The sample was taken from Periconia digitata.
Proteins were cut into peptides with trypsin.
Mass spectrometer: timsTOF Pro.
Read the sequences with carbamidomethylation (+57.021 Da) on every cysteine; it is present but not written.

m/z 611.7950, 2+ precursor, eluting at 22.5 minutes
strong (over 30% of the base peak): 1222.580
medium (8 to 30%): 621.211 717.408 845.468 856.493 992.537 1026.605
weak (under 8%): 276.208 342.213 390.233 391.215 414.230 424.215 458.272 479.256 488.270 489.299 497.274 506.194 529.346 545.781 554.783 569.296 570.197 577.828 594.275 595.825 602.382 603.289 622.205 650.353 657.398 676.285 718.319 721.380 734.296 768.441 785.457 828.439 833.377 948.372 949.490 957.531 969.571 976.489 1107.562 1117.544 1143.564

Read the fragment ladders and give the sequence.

Neutral mass 1221.575 Da (precursor m/z 611.7950, 2+).

The y series goes from the C-terminus, and its starting value is water plus a proton (19.018):
y(n) 390.233: +371.215 = an open gap
y(n) 489.299: +99.066 = V
y(n) 602.382: +113.083 = L/I
y(n) 717.408: +115.026 = D
y(n) 845.468: +128.060 = Q
y(n) 992.537: +147.069 = F
y(n) 1107.562: +115.025 = D
Gap between the last y ion and the whole peptide (MH+): 115.02 = D

b fragments, read from the N-terminus, starting with one proton (1.007):
b(n) 621.211: +620.204 = an open gap
b(n) 734.296: +113.085 = L/I

Reading, N- to C-terminus: DDFQDLV(371.215 Da) (unresolved stretches are given as masses). Mass does not tell L from I, so L stands for either.

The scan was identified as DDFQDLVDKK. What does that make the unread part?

371.215 = DKK (calculated 371.217)
The whole peptide comes to 1221.588 Da, against 1221.575 measured.

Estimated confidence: 99%
Annotated peaks: y(3)+ (390.23), y(4)+ (489.30), y(5)+ (602.38), y(6)+ (717.41), y(7)+ (845.47), y(8)+ (992.54), y(9)+ (1107.56), b(5)+ (621.21), b(6)+ (734.30), y(7)-NH3+ (828.44), y(7)-H2O++ (414.23), parent-NH3++ (603.29)